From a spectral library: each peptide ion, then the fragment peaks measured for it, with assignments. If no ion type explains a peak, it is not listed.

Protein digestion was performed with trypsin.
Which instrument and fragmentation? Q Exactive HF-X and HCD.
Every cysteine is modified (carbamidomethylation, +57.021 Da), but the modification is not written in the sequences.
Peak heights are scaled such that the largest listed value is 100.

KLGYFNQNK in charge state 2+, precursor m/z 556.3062
101.110 : 4 (a1)
120.083 : 4 (Imm-F)
129.104 : 100 (y1-18)
130.089 : 7 (y1-17)
136.078 : 6 (Imm-Y)
147.115 : 11 (y1)
224.179 : 3 (b2-18)
225.163 : 3 (b2-17)
242.190 : 6 (b2)
261.160 : 6 (y2)
371.207 : 3 (y3-18)
372.194 : 3 (y3-17)
389.221 : 3 (y3)
462.281 : 2 (b4)
503.265 : 5 (y4)
547.793 : 9 (precursor-17(2+))
591.334 : 19 (b5-18)
609.349 : 2 (b5)
650.338 : 7 (y5)
723.388 : 2 (b6)
813.399 : 4 (y6)
851.450 : 3 (b7)
853.396 : 4 (y7-17)
870.423 : 34 (y7)
966.486 : 6 (y8-17)
983.508 : 19 (y8)
Confidence: 0.99

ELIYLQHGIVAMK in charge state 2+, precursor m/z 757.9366
104.055 : 84 (Imm-M)
129.104 : 36 (y1-18)
130.089 : 25 (y1-17)
136.078 : 60 (Imm-Y)
147.115 : 64 (y1)
215.142 : 62 (a2)
225.127 : 15 (b2-18)
243.137 : 100 (b2)
278.157 : 30 (y2)
284.201 : 40 (internal-IVA)
349.195 : 51 (y3)
356.223 : 40 (b3)
448.266 : 19 (y4)
519.291 : 16 (b4)
580.328 : 28 (y10(2+))
618.377 : 27 (y6)
636.868 : 24 (y11(2+))
748.929 : 21 (precursor-18(2+))
749.421 : 26 (precursor-17(2+))
755.435 : 41 (y7)
866.470 : 19 (y8-17)
883.496 : 29 (y8)
996.582 : 40 (y9)
1159.644 : 49 (y10)
Confidence: 0.99